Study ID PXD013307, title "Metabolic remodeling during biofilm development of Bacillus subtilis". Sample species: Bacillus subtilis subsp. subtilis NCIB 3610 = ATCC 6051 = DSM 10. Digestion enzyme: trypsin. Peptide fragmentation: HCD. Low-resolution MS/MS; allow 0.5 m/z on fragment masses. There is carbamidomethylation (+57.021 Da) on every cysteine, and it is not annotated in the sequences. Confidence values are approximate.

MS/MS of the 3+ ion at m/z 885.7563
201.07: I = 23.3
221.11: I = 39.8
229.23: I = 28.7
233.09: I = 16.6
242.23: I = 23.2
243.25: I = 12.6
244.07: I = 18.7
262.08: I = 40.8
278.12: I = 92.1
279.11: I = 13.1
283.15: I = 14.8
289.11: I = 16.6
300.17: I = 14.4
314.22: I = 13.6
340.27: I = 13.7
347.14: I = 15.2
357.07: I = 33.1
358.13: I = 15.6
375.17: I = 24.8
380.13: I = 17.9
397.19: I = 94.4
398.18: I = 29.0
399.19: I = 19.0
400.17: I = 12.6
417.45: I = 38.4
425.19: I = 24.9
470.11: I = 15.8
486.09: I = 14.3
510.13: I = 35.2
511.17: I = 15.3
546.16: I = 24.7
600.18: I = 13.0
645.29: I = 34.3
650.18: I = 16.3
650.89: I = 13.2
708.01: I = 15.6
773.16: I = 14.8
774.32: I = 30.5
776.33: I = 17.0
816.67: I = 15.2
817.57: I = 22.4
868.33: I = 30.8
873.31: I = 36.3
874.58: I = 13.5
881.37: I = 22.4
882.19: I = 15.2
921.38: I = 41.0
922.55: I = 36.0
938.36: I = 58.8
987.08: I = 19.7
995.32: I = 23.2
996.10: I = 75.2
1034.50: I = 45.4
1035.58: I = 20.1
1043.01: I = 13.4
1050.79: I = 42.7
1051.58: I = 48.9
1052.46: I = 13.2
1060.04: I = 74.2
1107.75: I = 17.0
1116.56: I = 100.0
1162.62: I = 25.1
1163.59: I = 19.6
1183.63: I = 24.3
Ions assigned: 289.11 [y2 +NR], 546.16 [y4 +EQ], 645.29 [y5 +V], 774.32 [y6 +E], 921.38 [y7 +F], 1034.50 [y8 +L], 1162.62 [y9 +Q], 708.01 [y11++ +DH], 881.37 [y14++ +EAF], 938.36 [y15++ +I], 995.32 [y16++ +D], 221.11 [b2 +YG], 278.12 [b3 +G], 425.19 [b4 +F], 868.33 [b15++], 1035.58 [y8 isotope], 1163.59 [y9 isotope]
Assignment: YGGFLQDIEAFDHQLFEVEQNR
Chance of being right: 99%
Mods: none
Calculated monoisotopic mass: 2654.2401 Da
Precursor error: +2.6 ppm
Share of listed intensity explained: 31%
Bonds covered: 14 of 21
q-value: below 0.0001